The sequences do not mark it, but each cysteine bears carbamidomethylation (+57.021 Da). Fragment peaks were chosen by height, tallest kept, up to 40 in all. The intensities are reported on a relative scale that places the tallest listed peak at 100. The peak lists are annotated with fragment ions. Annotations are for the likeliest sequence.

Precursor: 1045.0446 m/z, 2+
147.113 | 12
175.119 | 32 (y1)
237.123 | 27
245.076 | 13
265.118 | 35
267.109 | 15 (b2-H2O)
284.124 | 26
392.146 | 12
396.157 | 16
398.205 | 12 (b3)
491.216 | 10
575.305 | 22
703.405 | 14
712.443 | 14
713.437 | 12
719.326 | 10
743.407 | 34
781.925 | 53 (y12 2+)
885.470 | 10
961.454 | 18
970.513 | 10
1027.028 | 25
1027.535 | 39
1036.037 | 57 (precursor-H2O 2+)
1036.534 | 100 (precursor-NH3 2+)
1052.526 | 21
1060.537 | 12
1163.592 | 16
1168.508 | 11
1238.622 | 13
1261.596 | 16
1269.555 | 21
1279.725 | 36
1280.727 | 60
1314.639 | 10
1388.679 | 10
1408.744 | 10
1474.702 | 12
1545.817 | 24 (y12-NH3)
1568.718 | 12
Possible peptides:
#1 (ac)-QNLEPLFEQYINNLRR	35%
Precursor neutral mass: 2088.075 Da

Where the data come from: The material is from Homo sapiens. Conditions of this sample: material: wound fluid; clinical group: fingertip amputation wound; treatment: silicone finger cap. The sample was digested using trypsin. The instrument used was Q Exactive HF.